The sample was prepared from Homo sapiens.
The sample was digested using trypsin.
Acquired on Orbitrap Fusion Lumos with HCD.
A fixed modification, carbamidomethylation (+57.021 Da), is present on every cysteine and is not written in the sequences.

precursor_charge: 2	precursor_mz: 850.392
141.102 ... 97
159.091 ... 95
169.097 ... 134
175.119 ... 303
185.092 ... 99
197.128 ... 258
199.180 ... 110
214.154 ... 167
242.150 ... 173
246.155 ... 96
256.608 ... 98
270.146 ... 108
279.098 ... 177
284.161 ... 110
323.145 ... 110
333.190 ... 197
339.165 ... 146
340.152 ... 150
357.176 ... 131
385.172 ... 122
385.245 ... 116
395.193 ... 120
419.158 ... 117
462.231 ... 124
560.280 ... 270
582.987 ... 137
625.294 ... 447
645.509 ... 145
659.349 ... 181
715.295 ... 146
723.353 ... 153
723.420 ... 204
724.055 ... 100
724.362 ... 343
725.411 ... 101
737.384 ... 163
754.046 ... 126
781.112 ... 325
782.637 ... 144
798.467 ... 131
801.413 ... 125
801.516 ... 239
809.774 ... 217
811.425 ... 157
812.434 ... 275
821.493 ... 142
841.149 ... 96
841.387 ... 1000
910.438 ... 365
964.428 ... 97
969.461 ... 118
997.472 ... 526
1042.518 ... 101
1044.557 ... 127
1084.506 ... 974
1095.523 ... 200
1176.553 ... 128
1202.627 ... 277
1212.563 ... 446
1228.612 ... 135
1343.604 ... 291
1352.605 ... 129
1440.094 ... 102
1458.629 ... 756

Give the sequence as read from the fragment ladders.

The neutral mass is 1698.769 Da for the 2+ precursor at m/z 850.392.

y series, read from the C-terminus, starting from water plus a proton (19.018):
y1 175.119: +156.101 = R
y3 333.190: +158.071 = a gap (could be A + S, or G + T, in either order)
y4 462.231: +129.041 = E
y5 625.294: +163.063 = Y
y6 724.362: +99.068 = V
y7 910.438: +186.076 = W
y8 997.472: +87.034 = S
y9 1084.506: +87.034 = S
y10 1212.563: +128.057 = Q
y11 1343.604: +131.041 = M
y12 1458.629: +115.025 = D
Step from the final y ion to the whole peptide (MH+): 241.15 = a gap (could be L/I + Q, in either order)

We read the b series from the N-terminus, starting from a proton (1.007):
b2 242.150: +241.143 = a gap (could be L/I + Q, in either order)
b3 357.176: +115.026 = D

Putting the steps together: <gap 241.143>DMQSSWVYE<gap 158.071>R. This is not a full sequence.

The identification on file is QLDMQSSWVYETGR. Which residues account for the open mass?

241.143: QL, 241.143 by calculation
158.071: TG, 158.069 by calculation
Total: 1698.767 Da calculated, 1698.769 Da from the precursor.

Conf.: near certain, 99%
Fragment ions: imm(W) at 159.091 | y(1) at 175.119 | a(2) at 214.154 | b(2) at 242.150 | y(3) at 333.190 | b(3)-H2O at 339.165 | b(3)-NH3 at 340.152 | b(3) at 357.176 | y(4) at 462.231 | y(5) at 625.294 | y(6) at 724.362 | prec-H2O²⁺ at 841.387 | y(7) at 910.438 | y(8) at 997.472 | y(9) at 1084.506 | y(10) at 1212.563 | y(11) at 1343.604 | y(12) at 1458.629